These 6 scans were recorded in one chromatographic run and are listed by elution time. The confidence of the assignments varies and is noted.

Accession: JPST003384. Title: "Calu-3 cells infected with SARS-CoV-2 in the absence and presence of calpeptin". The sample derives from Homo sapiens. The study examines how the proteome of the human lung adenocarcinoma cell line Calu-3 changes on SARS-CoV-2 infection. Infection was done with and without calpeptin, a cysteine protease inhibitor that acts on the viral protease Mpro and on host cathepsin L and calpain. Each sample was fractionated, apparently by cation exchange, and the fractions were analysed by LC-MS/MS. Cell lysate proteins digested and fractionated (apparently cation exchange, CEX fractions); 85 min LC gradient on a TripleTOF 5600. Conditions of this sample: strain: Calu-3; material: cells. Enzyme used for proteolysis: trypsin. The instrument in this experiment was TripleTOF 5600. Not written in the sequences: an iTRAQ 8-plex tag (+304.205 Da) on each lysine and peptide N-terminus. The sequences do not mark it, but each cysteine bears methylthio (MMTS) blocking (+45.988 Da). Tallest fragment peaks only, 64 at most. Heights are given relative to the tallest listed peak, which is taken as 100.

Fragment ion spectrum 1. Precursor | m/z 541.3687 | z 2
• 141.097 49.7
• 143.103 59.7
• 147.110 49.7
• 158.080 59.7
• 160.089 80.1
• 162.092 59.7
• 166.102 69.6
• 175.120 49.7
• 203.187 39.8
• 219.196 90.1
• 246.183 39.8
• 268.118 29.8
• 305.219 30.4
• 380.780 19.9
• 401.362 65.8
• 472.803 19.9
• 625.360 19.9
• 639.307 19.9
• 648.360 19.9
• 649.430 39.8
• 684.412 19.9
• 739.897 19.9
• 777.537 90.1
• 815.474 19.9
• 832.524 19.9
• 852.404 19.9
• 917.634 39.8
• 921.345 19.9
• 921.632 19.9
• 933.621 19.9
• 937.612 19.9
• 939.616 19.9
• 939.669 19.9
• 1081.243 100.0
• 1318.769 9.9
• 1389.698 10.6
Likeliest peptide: no peptide assigned

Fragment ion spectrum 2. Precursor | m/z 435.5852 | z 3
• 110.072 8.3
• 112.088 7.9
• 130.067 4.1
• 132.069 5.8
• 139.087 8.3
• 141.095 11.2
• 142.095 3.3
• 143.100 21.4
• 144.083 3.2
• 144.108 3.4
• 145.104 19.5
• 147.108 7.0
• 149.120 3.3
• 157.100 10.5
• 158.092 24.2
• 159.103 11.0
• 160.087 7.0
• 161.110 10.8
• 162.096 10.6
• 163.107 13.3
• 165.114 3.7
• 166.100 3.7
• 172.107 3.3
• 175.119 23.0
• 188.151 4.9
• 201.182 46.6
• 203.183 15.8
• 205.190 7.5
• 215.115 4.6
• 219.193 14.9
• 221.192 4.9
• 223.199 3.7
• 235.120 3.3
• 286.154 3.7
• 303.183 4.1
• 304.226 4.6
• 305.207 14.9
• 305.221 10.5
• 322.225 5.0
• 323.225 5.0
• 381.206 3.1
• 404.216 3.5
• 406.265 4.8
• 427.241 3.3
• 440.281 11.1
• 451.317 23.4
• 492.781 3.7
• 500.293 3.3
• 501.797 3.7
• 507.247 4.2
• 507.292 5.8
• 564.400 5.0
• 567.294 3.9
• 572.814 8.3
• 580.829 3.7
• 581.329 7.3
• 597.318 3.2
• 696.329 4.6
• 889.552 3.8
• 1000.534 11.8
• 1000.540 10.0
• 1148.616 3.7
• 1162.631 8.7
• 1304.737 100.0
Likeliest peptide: no reliable match

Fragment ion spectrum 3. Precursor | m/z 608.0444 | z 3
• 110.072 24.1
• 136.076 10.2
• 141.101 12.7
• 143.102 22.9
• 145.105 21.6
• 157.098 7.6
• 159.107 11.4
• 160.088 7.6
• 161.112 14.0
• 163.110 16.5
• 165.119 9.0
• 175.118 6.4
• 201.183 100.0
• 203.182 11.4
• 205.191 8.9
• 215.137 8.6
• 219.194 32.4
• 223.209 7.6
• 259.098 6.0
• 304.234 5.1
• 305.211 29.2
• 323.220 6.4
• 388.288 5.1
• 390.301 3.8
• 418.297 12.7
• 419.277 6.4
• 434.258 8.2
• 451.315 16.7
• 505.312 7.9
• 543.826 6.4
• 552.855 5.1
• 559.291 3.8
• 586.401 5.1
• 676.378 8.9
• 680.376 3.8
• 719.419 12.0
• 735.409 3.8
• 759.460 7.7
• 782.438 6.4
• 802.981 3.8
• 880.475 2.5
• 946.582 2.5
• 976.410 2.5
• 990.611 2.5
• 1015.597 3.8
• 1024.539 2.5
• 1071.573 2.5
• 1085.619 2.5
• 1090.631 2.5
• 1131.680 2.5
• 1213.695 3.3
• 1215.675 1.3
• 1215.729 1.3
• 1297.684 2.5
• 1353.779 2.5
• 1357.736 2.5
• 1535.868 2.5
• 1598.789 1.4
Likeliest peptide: no confident match

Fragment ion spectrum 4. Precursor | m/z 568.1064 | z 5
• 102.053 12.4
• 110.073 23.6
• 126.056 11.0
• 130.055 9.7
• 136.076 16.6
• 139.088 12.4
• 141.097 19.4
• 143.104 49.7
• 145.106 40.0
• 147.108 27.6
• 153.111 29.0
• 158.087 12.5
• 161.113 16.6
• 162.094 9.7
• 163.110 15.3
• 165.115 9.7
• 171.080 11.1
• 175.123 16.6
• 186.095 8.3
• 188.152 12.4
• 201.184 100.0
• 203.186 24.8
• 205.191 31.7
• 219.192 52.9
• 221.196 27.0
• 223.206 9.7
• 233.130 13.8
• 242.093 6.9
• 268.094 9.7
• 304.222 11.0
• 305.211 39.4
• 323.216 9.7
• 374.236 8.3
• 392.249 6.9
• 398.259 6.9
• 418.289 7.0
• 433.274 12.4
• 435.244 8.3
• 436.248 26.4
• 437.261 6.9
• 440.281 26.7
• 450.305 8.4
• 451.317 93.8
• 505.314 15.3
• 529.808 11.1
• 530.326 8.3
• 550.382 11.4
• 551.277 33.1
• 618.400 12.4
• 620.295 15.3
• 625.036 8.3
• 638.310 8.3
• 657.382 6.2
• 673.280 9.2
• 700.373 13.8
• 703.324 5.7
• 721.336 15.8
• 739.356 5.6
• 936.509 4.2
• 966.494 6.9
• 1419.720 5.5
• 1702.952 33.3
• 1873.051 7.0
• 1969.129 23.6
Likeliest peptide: not identified

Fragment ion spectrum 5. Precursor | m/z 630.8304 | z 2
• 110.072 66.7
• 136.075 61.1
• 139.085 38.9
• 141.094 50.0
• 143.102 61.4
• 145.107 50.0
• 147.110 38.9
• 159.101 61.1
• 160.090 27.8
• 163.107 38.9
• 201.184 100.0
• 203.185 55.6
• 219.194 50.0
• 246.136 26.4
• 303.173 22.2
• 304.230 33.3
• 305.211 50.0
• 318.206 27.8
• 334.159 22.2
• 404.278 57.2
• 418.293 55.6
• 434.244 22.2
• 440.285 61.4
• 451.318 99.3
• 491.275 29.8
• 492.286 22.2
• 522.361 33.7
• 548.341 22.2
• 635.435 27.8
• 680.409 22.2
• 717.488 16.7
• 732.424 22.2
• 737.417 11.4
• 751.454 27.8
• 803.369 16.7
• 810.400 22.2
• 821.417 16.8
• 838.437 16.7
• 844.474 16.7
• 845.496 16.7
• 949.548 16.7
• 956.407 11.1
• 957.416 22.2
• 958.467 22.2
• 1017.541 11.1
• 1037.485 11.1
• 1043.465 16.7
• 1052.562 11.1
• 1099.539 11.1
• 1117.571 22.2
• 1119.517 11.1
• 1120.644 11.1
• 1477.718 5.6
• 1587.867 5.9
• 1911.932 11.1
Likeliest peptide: no peptide assigned

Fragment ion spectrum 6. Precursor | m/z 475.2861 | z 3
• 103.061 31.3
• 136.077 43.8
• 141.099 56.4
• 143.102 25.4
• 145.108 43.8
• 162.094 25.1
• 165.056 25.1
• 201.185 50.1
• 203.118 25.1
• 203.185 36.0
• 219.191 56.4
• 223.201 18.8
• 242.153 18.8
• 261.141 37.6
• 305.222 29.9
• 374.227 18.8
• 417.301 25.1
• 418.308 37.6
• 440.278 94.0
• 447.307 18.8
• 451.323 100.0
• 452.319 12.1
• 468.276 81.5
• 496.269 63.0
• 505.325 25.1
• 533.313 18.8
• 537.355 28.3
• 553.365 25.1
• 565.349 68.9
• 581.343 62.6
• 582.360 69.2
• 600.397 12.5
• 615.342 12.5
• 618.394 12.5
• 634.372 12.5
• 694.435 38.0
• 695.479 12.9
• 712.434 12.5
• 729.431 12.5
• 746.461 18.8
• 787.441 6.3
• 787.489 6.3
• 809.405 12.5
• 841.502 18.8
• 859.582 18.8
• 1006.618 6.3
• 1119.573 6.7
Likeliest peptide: YFATVSK (45%)
Assignments:
| m/z | ion |
|---|---|
| 136.077 | imm(Y) |
| 440.278 | a1 |
| 451.323 | y1 |
| 468.276 | b1 |
| 615.342 | b2 |
| 787.441 | b4 |